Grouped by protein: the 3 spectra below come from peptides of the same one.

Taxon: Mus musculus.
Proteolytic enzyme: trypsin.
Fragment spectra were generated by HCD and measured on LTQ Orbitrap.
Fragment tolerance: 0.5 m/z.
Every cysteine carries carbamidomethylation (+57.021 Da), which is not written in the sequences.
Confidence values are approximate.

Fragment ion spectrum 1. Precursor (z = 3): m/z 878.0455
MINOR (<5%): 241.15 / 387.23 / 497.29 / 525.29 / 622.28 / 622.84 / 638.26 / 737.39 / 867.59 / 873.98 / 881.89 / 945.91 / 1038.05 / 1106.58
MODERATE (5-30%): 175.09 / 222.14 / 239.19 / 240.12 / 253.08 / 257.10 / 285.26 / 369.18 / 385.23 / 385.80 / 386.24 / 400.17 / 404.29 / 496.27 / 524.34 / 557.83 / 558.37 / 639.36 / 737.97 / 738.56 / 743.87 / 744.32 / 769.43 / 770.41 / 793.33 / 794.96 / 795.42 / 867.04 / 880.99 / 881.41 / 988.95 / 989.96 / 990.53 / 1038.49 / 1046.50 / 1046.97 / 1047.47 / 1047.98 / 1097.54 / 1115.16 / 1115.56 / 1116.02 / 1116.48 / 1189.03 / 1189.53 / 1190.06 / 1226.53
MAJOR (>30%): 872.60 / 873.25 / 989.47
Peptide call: QKFHDSEGDDTEETEDYRQFR
Assignment confidence: 0.99
Fragment ions: 175.09 = y1, 239.19 = b2-H2O, 257.10 = b2, 385.23 = y5++, 404.29 = b3, 557.83 = y8++, 638.26 = b5-H2O, 639.36 = b5-NH3, 737.39 = y11++, 743.87 = y18+++, 769.43 = y5, 770.41 = y5 isotope, 794.96 = y12++, 880.99 = y14++, 988.95 = y16++, 1046.50 = y17++, 1097.54 = y8-NH3, 1115.16 = y18++, 1226.53 = y9-NH3

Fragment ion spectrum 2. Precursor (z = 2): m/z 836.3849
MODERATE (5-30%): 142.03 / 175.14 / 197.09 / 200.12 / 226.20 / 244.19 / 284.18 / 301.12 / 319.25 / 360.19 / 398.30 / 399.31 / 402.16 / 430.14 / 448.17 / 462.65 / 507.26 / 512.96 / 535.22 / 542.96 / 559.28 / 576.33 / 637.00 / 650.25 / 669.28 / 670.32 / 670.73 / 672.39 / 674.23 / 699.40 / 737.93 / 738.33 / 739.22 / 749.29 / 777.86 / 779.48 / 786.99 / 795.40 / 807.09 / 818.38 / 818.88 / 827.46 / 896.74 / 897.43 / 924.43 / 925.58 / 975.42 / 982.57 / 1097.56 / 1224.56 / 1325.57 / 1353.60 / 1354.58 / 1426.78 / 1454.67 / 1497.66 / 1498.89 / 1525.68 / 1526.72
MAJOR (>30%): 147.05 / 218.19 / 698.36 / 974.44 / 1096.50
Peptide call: GRSSFYPEGDQETAK
Assignment confidence: 0.99
Fragment ions: 147.05 = y1, 197.09 = b2-NH3, 200.12 = y2-H2O, 218.19 = y2, 284.18 = b3-NH3, 319.25 = y3, 360.19 = a4, 398.30 = b7++, 448.17 = y4, 507.26 = a5, 535.22 = b5, 559.28 = y5-NH3, 576.33 = y5, 670.32 = a6, 674.23 = y6-NH3, 698.36 = b6, 699.40 = b6 isotope, 795.40 = b7, 827.46 = parent-H2O++, 924.43 = b8, 925.58 = b8 isotope, 974.44 = y9, 975.42 = y9 isotope, 1096.50 = b10, 1097.56 = b10 isotope, 1224.56 = b11, 1325.57 = a12, 1353.60 = b12, 1426.78 = a13, 1454.67 = b13, 1497.66 = a14, 1525.68 = b14, 1526.72 = b14 isotope

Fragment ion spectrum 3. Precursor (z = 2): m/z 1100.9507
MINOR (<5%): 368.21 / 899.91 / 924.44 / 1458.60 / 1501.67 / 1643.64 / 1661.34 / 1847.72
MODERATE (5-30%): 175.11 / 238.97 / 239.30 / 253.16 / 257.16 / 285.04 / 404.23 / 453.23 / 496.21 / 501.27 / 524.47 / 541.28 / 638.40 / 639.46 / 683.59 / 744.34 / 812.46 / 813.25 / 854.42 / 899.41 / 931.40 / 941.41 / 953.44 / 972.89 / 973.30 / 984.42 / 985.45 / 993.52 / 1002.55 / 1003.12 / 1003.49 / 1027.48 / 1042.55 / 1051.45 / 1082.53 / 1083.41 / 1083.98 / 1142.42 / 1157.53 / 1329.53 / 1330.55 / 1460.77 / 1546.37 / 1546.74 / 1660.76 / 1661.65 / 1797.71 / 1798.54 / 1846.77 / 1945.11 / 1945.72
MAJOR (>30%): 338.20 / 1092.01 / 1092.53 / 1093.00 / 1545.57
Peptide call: QKFHDSEGDDTEETEDYR
Assignment confidence: 0.99
Fragment ions: 175.11 = y1, 239.30 = b2-H2O, 257.16 = b2, 338.20 = y2, 404.23 = b3, 453.23 = y3, 541.28 = b4, 638.40 = b5-H2O, 812.46 = y6, 854.42 = b7-H2O, 899.41 = y15++, 924.44 = y7-NH3, 941.41 = y7, 973.30 = y16++, 1027.48 = b9-NH3, 1042.55 = y8, 1092.01 = parent-H2O++, 1142.42 = b10-NH3, 1157.53 = y9, 1329.53 = y11, 1330.55 = y11 isotope, 1458.60 = y12, 1501.67 = b13-NH3, 1545.57 = y13, 1546.37 = y13 isotope, 1643.64 = y14-NH3, 1660.76 = y14, 1797.71 = y15, 1798.54 = y15 isotope, 1846.77 = b16-NH3, 1847.72 = b16-NH3 isotope

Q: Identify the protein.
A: Bcl-2-associated transcription factor 1 (Bclaf1, Q8K019).

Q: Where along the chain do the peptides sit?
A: GRSSFYPEGDQETAK (316-330), QKFHDSEGDDTEETEDYR (390-407), QKFHDSEGDDTEETEDYRQFR (390-410).

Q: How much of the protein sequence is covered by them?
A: Coverage by residue: 36 of 919 (4%).